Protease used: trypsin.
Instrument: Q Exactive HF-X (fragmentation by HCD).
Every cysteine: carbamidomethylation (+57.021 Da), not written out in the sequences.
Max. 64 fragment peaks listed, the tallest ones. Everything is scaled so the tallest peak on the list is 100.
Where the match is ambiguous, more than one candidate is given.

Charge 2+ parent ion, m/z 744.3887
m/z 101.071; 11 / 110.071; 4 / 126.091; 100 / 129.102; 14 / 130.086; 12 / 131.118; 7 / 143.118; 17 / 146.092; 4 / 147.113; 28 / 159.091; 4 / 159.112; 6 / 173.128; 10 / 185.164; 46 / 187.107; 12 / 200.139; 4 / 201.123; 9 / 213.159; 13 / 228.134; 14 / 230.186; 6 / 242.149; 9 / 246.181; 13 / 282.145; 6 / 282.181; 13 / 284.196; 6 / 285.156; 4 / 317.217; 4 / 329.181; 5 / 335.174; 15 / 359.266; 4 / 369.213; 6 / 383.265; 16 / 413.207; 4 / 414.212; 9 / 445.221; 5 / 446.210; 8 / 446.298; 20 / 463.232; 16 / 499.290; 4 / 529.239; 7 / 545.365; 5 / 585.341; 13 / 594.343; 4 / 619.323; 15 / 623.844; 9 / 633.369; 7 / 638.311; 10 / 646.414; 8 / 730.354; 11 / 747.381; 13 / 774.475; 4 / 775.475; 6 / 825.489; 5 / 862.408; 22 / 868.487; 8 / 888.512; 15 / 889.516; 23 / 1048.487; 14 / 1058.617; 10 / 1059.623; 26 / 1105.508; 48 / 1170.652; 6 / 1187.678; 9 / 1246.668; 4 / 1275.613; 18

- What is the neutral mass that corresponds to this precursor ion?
  Multiplying (m/z − 1.00728) by 2 gives a neutral mass of 1486.763 Da.

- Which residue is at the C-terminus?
  Lysine, K.

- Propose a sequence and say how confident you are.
  VIK[+42.0106]GWDQGVQGMK - 99%

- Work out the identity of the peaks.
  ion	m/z
Imm-Q	101.071
Imm-K(ac)-NH3	126.091
y1-H2O	129.102
y1-NH3	130.086
Imm-K(ac)	143.118
y1	147.113
Imm-W	159.091
a2	185.164
b2	213.159
int. QGV	285.156
y3	335.174
b3	383.265
int. K[+42.0106]GW	414.212
y4-H2O	445.221
y4-NH3	446.210
y4	463.232
int. K[+42.0106]GWD	529.239
y6	619.323
y11++	638.311
y7-NH3	730.354
y7	747.381
y8	862.408
y9	1048.487
y10	1105.508
y11	1275.613

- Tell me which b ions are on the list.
  b2 and b3.

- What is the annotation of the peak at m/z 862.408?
  The signal at m/z 862.408 is annotated y8: the last 8 residues (DQGVQGMK), charge 1+.